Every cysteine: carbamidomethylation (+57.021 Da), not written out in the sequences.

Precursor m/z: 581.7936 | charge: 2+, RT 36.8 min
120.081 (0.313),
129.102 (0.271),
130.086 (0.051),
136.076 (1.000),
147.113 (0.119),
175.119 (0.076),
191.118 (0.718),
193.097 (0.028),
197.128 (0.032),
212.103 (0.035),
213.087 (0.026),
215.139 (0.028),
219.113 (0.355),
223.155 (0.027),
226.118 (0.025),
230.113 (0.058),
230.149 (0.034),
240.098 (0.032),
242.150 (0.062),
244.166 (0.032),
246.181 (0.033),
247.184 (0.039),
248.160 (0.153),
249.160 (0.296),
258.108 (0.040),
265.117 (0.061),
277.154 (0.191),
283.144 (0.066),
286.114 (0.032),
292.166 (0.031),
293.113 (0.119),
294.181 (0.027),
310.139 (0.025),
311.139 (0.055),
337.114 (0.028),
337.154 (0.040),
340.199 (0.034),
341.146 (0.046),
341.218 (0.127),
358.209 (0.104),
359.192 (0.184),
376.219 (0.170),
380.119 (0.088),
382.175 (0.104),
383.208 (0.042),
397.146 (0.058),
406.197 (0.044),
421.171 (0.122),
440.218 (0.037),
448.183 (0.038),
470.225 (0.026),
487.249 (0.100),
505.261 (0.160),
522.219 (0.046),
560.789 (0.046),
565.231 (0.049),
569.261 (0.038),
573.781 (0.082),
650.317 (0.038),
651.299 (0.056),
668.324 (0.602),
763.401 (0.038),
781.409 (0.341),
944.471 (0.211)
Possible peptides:
* AFYIYEQTK: 99%
PTMs: none
Elemental formula: C56H79N11O16
Calculated monoisotopic mass: 1161.5706 Da
Share of listed intensity explained: 84%
Protein's organism: Homo sapiens
Stretches of unproven order: A1-F2
Marked peaks: imm Y = 136.076; a2 = 191.118; y5 = 668.324; b2 = 219.113; y6 = 781.409; imm F = 120.081; internal-YI-CO = 249.160; y1-H2O = 129.102; y7 = 944.471; internal-YI = 277.154; y3-NH3 = 359.192; y3 = 376.219; y4 = 505.261; y2 = 248.160; internal-YEQ = 421.171; y1 = 147.113; internal-YE = 293.113; b3 = 382.175; y3-H2O = 358.209; y4-H2O = 487.249; internal-FY-CO = 283.144; internal-YE-CO = 265.117; internal-QT = 230.113; y5-NH3 = 651.299; internal-FY = 311.139; y1-NH3 = 130.086; internal-YEQT = 522.219; internal-IYE = 406.197; internal-EQ = 258.108; y6-H2O = 763.401; y5-H2O = 650.317; internal-YIYE = 569.261; internal-YIY = 440.218; internal-QT-H2O = 212.103; y2-H2O = 230.149; internal-EQ-H2O = 240.098

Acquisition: The sample originates from Homo sapiens. Recorded for this sample: clinical group: histologically normal; time: adult; material: monocytes; extract: basic reversed-phase peptide fractionation; method: basic reversed-phase fractionation, LTQ Orbitrap Elite; fraction: 14. Fragmented by HCD.